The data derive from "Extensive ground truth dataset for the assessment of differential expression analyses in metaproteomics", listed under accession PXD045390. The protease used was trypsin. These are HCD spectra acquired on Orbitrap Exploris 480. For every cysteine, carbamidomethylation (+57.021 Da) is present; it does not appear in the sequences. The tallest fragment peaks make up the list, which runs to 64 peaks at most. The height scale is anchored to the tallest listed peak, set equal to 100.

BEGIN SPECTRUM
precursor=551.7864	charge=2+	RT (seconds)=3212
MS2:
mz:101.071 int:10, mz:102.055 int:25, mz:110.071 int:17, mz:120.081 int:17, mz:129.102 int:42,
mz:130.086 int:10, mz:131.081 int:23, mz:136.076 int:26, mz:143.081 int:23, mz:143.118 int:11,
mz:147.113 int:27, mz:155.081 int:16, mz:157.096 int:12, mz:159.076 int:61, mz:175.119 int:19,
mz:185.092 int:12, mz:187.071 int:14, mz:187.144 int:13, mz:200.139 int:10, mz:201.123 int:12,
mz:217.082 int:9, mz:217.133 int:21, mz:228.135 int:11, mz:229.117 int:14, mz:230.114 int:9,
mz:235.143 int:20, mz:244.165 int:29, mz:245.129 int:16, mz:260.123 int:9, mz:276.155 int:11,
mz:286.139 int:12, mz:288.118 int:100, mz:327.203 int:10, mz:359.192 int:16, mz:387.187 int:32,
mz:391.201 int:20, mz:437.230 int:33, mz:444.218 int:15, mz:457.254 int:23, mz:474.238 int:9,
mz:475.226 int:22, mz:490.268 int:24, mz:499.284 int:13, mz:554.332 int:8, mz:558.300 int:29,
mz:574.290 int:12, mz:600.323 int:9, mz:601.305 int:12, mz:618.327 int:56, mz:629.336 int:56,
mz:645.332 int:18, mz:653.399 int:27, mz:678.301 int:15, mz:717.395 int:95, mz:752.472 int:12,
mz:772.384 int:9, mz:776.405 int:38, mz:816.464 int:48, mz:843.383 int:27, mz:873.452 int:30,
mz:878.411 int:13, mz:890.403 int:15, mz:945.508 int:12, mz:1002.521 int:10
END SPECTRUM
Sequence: AASPFATPNAR, 99%
Calculated mass: 1101.5567 Da; Bond coverage: 7 of 10; Observed mass: 1101.558 Da
Peak annotations: [(629.336, "y6"), (776.405, "y7"), (437.230, "y8(2+)"), (873.452, "y8"), (558.300, "y5"), (457.254, "y4"), (143.081, "b2"), (175.119, "y1"), (120.081, "immonium F"), (474.238, "b5"), (230.114, "b3")]
Likely co-fragmented peptide: TGEVVQVM[+15.9949]PK [z=2] - y1 147.113, b2 159.076, y2 244.165, b3 288.118, b4 387.187, y3 391.201, y4 490.268, y5 618.327, y6 717.395, y7 816.464, y8 945.508